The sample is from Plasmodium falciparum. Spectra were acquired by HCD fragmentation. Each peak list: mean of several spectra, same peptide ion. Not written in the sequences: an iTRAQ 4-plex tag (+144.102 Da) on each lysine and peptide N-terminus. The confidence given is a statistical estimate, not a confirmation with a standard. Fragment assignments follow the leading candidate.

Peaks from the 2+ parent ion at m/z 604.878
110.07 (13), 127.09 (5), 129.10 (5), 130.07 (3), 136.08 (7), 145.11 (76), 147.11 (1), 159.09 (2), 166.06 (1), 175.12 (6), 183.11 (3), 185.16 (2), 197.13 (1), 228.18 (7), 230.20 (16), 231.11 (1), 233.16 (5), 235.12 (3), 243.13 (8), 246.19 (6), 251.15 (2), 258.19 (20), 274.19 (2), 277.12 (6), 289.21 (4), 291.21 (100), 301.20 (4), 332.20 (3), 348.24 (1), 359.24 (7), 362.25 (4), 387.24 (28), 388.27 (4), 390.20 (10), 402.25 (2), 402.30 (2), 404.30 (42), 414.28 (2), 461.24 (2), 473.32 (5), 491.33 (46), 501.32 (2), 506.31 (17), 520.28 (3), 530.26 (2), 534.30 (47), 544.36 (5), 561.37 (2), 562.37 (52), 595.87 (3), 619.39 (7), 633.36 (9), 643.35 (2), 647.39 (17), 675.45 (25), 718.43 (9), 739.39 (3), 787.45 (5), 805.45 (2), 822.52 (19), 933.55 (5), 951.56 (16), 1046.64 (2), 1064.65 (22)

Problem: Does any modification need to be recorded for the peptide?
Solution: No modification to report.

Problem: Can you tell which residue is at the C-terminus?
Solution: K = lysine.

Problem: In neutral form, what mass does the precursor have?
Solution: Applying (m/z − 1.00728) × 2 yields 1207.741 Da.

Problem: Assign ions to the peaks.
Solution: 145.11 -> cleaved tag | 230.20 -> a1 | 258.19 -> b1 | 274.19 -> y1-NH3 | 277.12 -> EF internal | 291.21 -> y1 | 332.20 -> FLA internal | 359.24 -> a2 | 387.24 -> b2 | 390.20 -> EFL internal | 404.30 -> y2 | 461.24 -> EFLA internal | 473.32 -> y3-H2O | 491.33 -> y3 | 506.31 -> a3 | 534.30 -> b3 | 544.36 -> y4-H2O | 562.37 -> y4 | 595.87 -> p-H2O 2+ | 619.39 -> a4 | 647.39 -> b4 | 675.45 -> y5 | 718.43 -> b5 | 787.45 -> b6-H2O | 805.45 -> b6 | 822.52 -> y6 | 933.55 -> y7-H2O | 951.56 -> y7

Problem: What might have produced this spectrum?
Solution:
  LEFLASLK, 0.99

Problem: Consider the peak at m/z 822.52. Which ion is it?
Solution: The ion y6 accounts for m/z 822.52: the last 6 residues (FLASLK), charge 1+.

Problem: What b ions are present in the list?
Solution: b1, b2, b3, b4, b5 and b6.